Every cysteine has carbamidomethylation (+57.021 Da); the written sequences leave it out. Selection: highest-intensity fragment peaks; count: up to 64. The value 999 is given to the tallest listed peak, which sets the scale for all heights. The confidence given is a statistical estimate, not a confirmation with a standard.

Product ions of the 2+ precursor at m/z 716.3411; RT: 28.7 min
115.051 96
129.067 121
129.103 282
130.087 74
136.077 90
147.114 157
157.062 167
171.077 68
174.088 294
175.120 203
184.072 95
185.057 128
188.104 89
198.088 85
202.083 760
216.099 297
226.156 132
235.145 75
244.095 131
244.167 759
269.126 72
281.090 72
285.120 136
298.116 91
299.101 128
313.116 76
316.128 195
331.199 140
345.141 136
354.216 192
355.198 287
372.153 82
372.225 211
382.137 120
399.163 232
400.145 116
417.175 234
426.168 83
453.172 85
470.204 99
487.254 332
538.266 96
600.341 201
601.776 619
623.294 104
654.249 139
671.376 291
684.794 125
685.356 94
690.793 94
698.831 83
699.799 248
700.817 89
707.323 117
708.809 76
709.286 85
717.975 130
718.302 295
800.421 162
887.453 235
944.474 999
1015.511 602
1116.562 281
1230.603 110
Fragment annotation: 147.114 y1 +K, 244.167 y2 +P, 372.225 y3 +Q, 487.254 y4 +D, 600.341 y5 +I, 671.376 y6 +A, 800.421 y7 +E, 887.453 y8 +S, 944.474 y9 +G, 1015.511 y10 +A, 1116.562 y11 +T, 1230.603 y12 +N, 202.083 b2 +NS, 316.128 b3 +N, 417.175 b4 +T, 129.103 y1-H2O, 130.087 y1-NH3, 226.156 y2-H2O, 354.216 y3-H2O, 355.198 y3-NH3, 184.072 b2-H2O, 185.057 b2-NH3, 298.116 b3-H2O, 299.101 b3-NH3, 399.163 b4-H2O, 400.145 b4-NH3, 470.204 b5-H2O, 174.088 a2, 129.067 internal AG, 188.104 internal NT-CO, 198.088 internal NT-H2O, 216.099 internal NT, 244.095 internal DQ, 345.141 internal AGSE
Call: NSNTAGSEAIDQPK
Conf.: 99%
Competing matches: n/a
Error: +2.7 ppm
Share of listed intensity explained: 68%
Backbone bonds with an ion: 12 of 13
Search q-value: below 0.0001
Source protein: Uncharacterized protein (CAALFM_CR08520CA, A0A1D8PTR1)
Position in protein: 50-63
Taxon: Candida albicans
Order not shown by the fragments: N1-S2

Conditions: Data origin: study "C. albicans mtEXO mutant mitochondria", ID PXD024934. Sample origin: Candida albicans. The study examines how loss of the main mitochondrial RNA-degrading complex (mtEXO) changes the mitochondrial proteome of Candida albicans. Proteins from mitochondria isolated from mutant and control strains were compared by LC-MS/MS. Experimental condition: material: isolated mitochondria; extract: FASP trypsin digest. Enzyme used for proteolysis: trypsin. For these measurements the instrument was LTQ Orbitrap Elite and fragmentation was done by HCD.